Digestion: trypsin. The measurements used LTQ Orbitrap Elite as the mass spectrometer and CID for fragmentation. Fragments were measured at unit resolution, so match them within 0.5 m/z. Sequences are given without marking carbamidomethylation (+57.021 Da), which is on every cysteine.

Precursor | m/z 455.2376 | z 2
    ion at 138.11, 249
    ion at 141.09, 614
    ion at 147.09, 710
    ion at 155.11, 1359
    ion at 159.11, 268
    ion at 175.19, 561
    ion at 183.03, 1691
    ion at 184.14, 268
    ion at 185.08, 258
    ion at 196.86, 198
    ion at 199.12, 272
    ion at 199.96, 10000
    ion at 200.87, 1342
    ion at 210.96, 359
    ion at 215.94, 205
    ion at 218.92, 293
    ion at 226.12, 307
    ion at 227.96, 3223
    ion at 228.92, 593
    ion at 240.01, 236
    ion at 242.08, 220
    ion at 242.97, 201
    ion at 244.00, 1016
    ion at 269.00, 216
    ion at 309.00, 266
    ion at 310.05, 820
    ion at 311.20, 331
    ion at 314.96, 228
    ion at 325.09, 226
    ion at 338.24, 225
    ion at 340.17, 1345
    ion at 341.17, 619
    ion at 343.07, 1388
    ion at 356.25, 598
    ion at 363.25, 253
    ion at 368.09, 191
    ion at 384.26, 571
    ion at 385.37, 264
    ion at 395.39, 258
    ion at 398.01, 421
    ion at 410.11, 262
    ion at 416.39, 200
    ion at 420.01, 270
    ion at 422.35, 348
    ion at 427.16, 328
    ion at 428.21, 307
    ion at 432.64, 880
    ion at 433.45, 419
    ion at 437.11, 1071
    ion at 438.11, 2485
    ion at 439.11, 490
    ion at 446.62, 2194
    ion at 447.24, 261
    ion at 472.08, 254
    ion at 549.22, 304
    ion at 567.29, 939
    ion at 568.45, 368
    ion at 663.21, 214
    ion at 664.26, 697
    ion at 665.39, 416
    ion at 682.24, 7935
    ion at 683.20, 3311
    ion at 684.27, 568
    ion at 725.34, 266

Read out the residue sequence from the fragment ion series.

The precursor ion at m/z 455.2376 carries charge 2+, so its neutral mass is 908.461 Da.

Series: y; read from: C-terminus; start: water plus a proton (19.018):
y1 147.09: +128.07 = K/Q
y2 310.05: +162.96 = Y
y3 438.11: +128.06 = K/Q
y4 567.29: +129.18 = E
y5 682.24: +114.95 = D
Gap between the last y ion and the whole peptide (MH+): 227.23 = a gap, perhaps A + R, or K/Q + V, or L/I + N

The b series is read from the N-terminus and starts from a proton (1.007):
b2 227.96: +226.95 = a gap, perhaps A + R, or K/Q + V, or L/I + N
b3 343.07: +115.11 = D
b4 472.08: +129.01 = E
MH+ - H2O - last b ion: 419.38 = a gap that this step does not resolve

From these steps alone: [gap 226.95]DE(K/Q)Y(K/Q).

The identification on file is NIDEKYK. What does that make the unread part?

NI accounts for the 226.95 gap (calc. 227.127).
The whole peptide comes to 908.460 Da, against 908.461 measured.

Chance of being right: 0.90
Fragment ions:
mz,ion
147.09,y1
199.96,a2
210.96,b2-NH3
227.96,b2
310.05,y2
325.09,b3-H2O
343.07,b3
438.11,y3
439.11,y3 iso1
472.08,b4
549.22,y4-H2O
567.29,y4
568.45,y4 iso1
664.26,y5-H2O
682.24,y5
683.20,y5 iso1